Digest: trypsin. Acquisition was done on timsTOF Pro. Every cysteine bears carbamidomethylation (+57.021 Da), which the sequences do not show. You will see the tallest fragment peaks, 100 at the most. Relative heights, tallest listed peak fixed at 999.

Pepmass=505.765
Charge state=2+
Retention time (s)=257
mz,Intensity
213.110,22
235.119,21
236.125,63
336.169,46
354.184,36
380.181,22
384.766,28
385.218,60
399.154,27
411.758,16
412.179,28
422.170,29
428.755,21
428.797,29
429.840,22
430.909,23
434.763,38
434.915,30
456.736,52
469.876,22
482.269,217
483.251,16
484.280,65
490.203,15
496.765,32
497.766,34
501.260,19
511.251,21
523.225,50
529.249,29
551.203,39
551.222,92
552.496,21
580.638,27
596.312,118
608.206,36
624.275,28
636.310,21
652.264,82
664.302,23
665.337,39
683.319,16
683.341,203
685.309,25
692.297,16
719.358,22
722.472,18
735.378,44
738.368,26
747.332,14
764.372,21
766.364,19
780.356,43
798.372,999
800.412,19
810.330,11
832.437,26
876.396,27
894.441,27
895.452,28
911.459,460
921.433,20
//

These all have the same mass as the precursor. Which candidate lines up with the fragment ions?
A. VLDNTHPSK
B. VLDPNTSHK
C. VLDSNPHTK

Option: C; peptide: VLDSNPHTK. In terms of matched b and y ions, the counts are 3 for A, 3 for B and 6 for C.

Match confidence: near certain
Peak labels:
- 798.372: y7
- 911.459: y8
- 482.269: y4
- 683.341: y6
- 596.312: y5
- 385.218: y3
- 780.356: y7-18
- 665.337: y6-18
- 496.765: parent-18(2+)
- 235.119: internal PH
- 511.251: b5-18